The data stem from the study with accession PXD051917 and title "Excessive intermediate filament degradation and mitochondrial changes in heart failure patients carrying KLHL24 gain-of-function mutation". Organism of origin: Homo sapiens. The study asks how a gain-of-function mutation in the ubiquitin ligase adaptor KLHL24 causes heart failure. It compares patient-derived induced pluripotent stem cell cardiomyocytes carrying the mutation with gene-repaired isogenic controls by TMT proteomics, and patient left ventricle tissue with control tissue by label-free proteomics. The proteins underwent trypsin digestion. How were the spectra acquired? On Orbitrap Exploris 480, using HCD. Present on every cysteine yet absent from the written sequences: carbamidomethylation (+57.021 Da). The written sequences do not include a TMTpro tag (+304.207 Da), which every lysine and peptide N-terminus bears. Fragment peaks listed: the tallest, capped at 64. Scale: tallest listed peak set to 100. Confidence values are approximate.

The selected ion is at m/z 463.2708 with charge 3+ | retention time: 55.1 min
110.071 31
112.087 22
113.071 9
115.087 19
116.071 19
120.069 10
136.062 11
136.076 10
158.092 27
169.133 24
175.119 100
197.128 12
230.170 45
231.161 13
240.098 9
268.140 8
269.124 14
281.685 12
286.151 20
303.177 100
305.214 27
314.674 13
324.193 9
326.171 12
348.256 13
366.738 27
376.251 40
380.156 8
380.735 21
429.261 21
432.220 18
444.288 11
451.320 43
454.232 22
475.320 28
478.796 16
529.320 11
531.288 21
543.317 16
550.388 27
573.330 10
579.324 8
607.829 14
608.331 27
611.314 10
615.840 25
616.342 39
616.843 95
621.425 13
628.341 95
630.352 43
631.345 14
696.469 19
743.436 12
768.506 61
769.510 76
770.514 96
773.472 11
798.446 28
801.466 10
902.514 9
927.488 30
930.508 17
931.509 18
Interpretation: REGLPVEQR
Estimated confidence: very strong, 99%
Mass error: +0.1 ppm
Intensity explained: 42%
Backbone bonds with an ion: 8 of 8
Protein: Alpha-ketoglutarate-dependent dioxygenase FTO (FTO, Q9C0B1)
Observed mass: 1386.791 Da
Stretches of unproven order: none
Assigned peaks: 112.087 -> immonium R-NH3, 158.092 -> y_1-NH3+, 175.119 -> y_1+, 231.161 -> b_1++, 286.151 -> y_2-NH3+, 303.177 -> y_2+, 305.214 -> intact tag, 314.674 -> y_5++, 324.193 -> b_3++, 326.171 -> int PVE, 380.735 -> b_4++, 429.261 -> b_5++, 432.220 -> y_3+, 454.232 -> int PVEQ, 478.796 -> b_6++, 531.288 -> y_4+, 543.317 -> b_7++, 573.330 -> b_2-NH3+, 611.314 -> y_5-NH3+, 628.341 -> y_5+, 630.352 -> b_3-NH3+, 743.436 -> b_4-NH3+, 798.446 -> y_7+, 927.488 -> y_8+